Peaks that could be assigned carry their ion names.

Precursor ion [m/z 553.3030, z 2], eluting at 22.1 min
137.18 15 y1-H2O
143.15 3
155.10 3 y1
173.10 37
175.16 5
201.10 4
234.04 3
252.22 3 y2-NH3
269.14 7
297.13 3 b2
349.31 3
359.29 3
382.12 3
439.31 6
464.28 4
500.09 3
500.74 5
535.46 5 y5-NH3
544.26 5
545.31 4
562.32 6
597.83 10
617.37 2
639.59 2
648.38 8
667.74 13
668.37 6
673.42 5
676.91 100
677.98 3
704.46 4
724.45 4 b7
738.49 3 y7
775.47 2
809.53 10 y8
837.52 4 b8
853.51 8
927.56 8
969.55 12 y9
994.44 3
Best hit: K[Label:13C(6)15N(2)]C[Carbamidomethyl]AADLGLNK[Label:13C(6)15N(2)] 0.99
Calculated mass: 1104.5932 Da | Mass error: -1.6 ppm | Explained intensity: 19% | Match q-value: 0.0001 | Protein: Adenosine 5'-monophosphoramidase HINT1 (HINT1, P49773) | Protein's organism: Homo sapiens | Precursor neutral mass: 1104.591 Da | Order not fixed by the main ion series: A4-G7

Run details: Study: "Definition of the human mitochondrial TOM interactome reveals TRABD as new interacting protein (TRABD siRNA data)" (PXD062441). Material from Homo sapiens was analysed. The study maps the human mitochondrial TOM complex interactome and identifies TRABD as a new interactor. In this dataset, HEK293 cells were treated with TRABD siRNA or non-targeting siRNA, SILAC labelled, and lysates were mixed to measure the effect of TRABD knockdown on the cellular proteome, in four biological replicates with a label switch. Protein digestion was performed with trypsin. Instrument and fragmentation method: Orbitrap Ascend, HCD. Fragments were measured at unit resolution, so match them within 0.5 m/z.